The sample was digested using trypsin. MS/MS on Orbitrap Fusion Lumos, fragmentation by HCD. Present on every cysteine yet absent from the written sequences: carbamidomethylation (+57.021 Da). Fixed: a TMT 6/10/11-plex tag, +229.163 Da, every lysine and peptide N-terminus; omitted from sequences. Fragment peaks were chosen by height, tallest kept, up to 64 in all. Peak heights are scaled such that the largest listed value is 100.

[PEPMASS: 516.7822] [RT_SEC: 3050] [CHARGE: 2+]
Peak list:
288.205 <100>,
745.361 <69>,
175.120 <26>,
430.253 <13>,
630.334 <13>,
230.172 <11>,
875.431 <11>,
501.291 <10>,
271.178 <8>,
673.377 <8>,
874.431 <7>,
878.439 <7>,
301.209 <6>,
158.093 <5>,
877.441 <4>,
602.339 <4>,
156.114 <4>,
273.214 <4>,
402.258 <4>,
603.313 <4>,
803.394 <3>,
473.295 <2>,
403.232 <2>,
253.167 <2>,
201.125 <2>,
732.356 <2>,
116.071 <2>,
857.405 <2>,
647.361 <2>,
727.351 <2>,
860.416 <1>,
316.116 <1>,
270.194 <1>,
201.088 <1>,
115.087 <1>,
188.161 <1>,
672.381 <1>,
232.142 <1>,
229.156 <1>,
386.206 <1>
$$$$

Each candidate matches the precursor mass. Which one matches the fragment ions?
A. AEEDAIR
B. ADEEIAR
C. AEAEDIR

Answer: C

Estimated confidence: firm, 99%
Fragment matches: {"y1-NH3": 158.093, "y1": 175.120, "EA internal": 201.088, "tag ion": 230.172, "y2-H2O": 270.194, "y2-NH3": 271.178, "a1": 273.214, "y2": 288.205, "b1": 301.209, "AED internal": 316.116, "y3-NH3": 386.206, "a2": 402.258, "y3": 403.232, "b2": 430.253, "a3": 473.295, "b3": 501.291, "a4": 602.339, "y5": 603.313, "b4": 630.334, "b5-H2O": 727.351, "y6": 732.356, "b5": 745.361}